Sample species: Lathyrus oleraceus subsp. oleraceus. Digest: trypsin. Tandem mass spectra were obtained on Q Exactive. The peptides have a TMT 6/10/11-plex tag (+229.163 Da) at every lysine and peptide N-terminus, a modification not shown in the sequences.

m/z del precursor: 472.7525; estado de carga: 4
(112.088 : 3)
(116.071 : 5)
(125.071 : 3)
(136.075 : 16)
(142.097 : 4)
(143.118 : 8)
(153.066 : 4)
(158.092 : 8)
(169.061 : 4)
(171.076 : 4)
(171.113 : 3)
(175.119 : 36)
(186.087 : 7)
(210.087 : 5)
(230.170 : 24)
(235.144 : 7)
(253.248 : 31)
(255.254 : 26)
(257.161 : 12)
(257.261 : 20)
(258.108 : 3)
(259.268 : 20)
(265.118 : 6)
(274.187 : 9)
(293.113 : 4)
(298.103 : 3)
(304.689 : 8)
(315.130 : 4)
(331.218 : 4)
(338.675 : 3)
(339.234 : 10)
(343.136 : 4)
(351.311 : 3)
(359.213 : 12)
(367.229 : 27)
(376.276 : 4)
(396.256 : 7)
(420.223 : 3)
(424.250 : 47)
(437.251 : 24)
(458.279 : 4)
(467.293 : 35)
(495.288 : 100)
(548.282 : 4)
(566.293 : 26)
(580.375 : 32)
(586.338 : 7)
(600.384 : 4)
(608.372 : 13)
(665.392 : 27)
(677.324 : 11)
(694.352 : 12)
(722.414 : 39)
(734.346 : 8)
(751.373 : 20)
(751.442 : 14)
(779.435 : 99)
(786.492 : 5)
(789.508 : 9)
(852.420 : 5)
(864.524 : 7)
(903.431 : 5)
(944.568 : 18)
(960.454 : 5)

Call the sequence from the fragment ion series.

The precursor at m/z 472.7525, charge 4+, has a neutral mass of 1886.981 Da.

Reading the y ions from the C-terminus, with water plus a proton (19.018) as the start:
y1 175.119: +156.101 = R
y2 274.187: +99.068 = V
y3 437.251: +163.064 = Y
y4 566.293: +129.042 = E
y5 694.352: +128.059 = Q
y6 751.373: +57.021 = G
y7 852.420: +101.047 = T
MH+ minus the last y ion: 1035.57 = a gap (residues unknown)

The b ladder begins at 1.007 (a proton) and is read from the N-terminus:
b1 367.229: +366.222 = H with the terminal +229.16
b2 424.250: +57.021 = G
b3 495.288: +71.038 = A
b4 608.372: +113.084 = L/I
b5 665.392: +57.020 = G
b6 722.414: +57.022 = G
b7 779.435: +57.021 = G

Given the precursor mass, the b ion at 779.435 and the y ion at 852.420 break bonds that are 257.14 apart: a gap that may be R + T (this step gives no order)

That gives HGALGGG[gap 257.14]TGQEYVR; these steps do not settle the rest. L is written for L/I.

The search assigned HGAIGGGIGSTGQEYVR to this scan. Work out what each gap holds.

IGS accounts for the 257.14 gap (calc. 257.138).
Its calculated mass is 1886.980 Da, and the precursor gives 1886.981.

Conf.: very strong, 99%
Assignments: 175.119 (y1) | 274.187 (y2) | 437.251 (y3) | 566.293 (y4) | 694.352 (y5) | 751.373 (y6) | 852.420 (y7) | 367.229 (b1) | 424.250 (b2) | 495.288 (b3) | 608.372 (b4) | 304.689 (b4^2+) | 665.392 (b5) | 722.414 (b6) | 779.435 (b7) | 158.092 (y1-NH3) | 257.161 (y2-NH3) | 420.223 (y3-NH3) | 548.282 (y4-H2O) | 677.324 (y5-NH3) | 338.675 (y5-H2O^2+) | 734.346 (y6-NH3) | 339.234 (a1) | 396.256 (a2) | 467.293 (a3) | 580.375 (a4) | 751.442 (a7) | 143.118 (internal IG-CO) | 171.113 (internal IG) | 186.087 (internal GQ) | 258.108 (internal QE) | 265.118 (internal EY-CO) | 293.113 (internal EY) | 315.130 (internal GQE) | 112.088 (imm R-NH3) | 136.075 (imm Y) | 230.170 (tag ion)